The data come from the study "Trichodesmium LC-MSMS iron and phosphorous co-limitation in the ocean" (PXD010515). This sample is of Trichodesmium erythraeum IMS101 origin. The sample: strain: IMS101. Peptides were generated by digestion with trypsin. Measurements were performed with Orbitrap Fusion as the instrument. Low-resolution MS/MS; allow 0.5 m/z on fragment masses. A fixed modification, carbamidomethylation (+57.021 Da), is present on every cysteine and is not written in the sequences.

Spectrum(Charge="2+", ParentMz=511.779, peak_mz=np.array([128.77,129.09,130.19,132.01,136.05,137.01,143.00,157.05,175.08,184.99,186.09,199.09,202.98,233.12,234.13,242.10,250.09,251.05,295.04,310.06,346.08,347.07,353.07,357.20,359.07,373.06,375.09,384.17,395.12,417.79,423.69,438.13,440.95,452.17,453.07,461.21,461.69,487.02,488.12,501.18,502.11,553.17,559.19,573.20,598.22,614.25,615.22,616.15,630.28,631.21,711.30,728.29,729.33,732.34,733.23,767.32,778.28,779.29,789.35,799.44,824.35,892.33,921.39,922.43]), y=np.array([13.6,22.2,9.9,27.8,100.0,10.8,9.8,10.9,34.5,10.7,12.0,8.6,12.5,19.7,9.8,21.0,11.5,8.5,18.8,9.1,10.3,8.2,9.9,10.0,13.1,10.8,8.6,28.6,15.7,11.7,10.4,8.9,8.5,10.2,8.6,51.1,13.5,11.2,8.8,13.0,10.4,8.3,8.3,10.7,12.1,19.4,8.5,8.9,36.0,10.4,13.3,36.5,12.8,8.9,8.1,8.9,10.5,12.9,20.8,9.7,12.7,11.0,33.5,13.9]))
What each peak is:
136.05: imm(Y)
728.29: b7
132.01: y1
242.10: b2
614.25: b6
295.04: y2
711.30: b7-NH3
501.18: b5
729.33: b7 isotope
892.33: y8-NH3
357.20: b3
615.22: b6 isotope
Proposed sequence: IKDSGLNYI
Confidence: 99%
Modifications: none | Formula: C46H75N11O15 | Monoisotopic mass: 1021.5444 Da | Intensity explained: 29% | Cleavages seen: 6 of 8 | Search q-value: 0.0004 | Protein match: Aminotransferase (Tery_0487, Q118Y1) | Position in protein: 383-391 | Species: Trichodesmium erythraeum | Measured neutral mass: 1021.543 Da | Residues the ladder does not order: I1-K2, S4-G5